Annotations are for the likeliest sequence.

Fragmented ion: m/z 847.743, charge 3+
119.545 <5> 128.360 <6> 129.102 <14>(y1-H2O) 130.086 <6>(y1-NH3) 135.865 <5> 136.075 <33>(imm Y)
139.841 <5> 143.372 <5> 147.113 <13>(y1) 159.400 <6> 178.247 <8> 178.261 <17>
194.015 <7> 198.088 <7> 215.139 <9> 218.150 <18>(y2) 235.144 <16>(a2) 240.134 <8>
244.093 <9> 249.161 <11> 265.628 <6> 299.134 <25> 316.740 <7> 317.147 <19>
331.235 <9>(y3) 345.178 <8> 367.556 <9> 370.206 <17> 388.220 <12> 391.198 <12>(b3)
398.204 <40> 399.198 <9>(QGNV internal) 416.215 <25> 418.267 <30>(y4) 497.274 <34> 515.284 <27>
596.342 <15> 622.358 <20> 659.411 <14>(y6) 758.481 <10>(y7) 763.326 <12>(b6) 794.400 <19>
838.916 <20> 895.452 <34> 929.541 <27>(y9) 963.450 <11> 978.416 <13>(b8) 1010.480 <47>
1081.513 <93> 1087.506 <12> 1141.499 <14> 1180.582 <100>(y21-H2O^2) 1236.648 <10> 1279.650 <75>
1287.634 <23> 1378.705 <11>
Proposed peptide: YVQENESQYIDDQGNVQISIAK
Estimated confidence: very strong
Other possibilities: n/a
Molecular formula: C109H169N29O41 | Monoisotopic mass: 2540.2031 Da | Share of listed intensity explained: 31% | Bond coverage: 10 of 21 | Precursor neutral mass: 2540.207 Da | Order not shown by the fragments: Y1-Q3, E4-E6, S7-Q8, Y9-Q13, G14-N15, Q17-I18

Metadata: Sample conditions: organism: Saccharomyces cerevisiae. Cleavage enzyme: trypsin. Dissociation method: HCD.